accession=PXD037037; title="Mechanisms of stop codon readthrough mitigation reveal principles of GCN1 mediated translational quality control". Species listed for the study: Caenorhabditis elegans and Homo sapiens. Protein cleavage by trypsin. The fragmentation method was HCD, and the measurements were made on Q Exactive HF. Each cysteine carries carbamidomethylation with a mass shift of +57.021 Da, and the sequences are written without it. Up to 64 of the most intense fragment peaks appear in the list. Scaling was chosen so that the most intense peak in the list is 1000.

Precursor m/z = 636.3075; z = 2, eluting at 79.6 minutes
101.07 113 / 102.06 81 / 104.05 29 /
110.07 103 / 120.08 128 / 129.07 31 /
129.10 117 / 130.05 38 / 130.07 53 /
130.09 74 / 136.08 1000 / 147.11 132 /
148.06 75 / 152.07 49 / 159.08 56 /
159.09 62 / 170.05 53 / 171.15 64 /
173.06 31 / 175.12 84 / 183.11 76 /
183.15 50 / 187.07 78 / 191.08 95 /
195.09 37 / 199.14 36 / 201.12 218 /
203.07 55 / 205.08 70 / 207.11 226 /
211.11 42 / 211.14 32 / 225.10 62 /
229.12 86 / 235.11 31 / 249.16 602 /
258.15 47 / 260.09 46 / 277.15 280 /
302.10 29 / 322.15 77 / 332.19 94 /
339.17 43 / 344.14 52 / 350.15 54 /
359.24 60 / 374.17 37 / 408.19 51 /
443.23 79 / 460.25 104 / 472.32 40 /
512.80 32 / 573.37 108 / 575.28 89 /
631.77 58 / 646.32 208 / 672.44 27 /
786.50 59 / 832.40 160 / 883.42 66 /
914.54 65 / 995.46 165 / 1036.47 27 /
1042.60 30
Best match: YLYWADQGQK
Confidence in the match: high, 99%
Theoretical neutral mass: 1270.5982 Da; Precursor error: +1.7 ppm; Share of listed intensity explained: 57%; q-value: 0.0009; Protein: Low-density lipoprotein receptor-related protein (lrp-1, Q04833); Precursor neutral mass: 1270.600 Da
Labelled peaks: imm. Q 101.07 | y1-18 129.10 | y1-17 130.09 | imm. Y 136.08 | y1 147.11 | AD-28 internal 159.08 | imm. W 159.09 | AD internal 187.07 | a2 249.16 | y2-17 258.15 | b2 277.15 | YW-28 internal 322.15 | y3 332.19 | YW internal 350.15 | y7-17(2+) 408.19 | y4-17 443.23 | y4 460.25 | y5 575.28 | y6 646.32 | y7 832.40 | y8 995.46